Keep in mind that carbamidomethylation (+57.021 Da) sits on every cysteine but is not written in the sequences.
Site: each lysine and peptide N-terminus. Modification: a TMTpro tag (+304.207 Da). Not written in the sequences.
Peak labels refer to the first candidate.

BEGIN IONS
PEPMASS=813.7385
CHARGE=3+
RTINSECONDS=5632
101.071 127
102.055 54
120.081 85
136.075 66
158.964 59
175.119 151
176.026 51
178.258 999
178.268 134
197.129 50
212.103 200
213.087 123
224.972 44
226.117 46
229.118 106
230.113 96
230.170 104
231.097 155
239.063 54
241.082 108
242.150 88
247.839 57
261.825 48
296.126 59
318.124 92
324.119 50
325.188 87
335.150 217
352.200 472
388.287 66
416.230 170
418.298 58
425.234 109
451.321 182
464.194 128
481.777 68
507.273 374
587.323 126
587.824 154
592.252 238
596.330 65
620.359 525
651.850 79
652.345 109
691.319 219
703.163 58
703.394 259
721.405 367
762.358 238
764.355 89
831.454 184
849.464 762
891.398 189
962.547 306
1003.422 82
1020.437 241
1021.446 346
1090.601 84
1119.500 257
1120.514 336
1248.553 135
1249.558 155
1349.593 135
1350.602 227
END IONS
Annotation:
175.119 → y1 +R
335.150 → y2 +C
464.194 → y3 +E
592.252 → y4 +Q
691.319 → y5 +V
762.358 → y6 +A
891.398 → y7 +E
1020.437 → y8 +E
1119.500 → y9 +V
1248.553 → y10 +E
1349.593 → y11 +T
507.273 → b2 +SD
620.359 → b3 +L
721.405 → b4 +T
849.464 → b5 +Q
962.547 → b6 +L
1090.601 → b7 +Q
318.124 → y2-NH3
1003.422 → y8-NH3
703.394 → b4-H2O
831.454 → b5-H2O
212.103 → TQ-H2O internal
213.087 → TE-H2O internal
229.118 → DL internal
230.113 → TQ internal
231.097 → TE internal
242.150 → QL internal
101.071 → imm. Q
102.055 → imm. E
1249.558 → y10 isotope
Proposed peptide: SDLTQLQTEVEEAVQECR
Confidence: secure
Next best: nothing close
PTMs: only the fixed ones
Elemental formula: C94[13C]7H168N26[15N]2O39S
Share of listed intensity explained: 57%
Bond coverage: 16 of 17
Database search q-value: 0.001
Source protein: Myosin-6 (Myh6, Q02566)
Protein positions: 1734-1751
Termini: one end was not made by the enzyme
Order not fixed by the main ion series: S1-D2

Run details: Sample origin: Mus musculus. Sample details: material: heart. Enzymatic digestion was performed using trypsin. The spectra come from Orbitrap Fusion Lumos, and fragmentation was by HCD.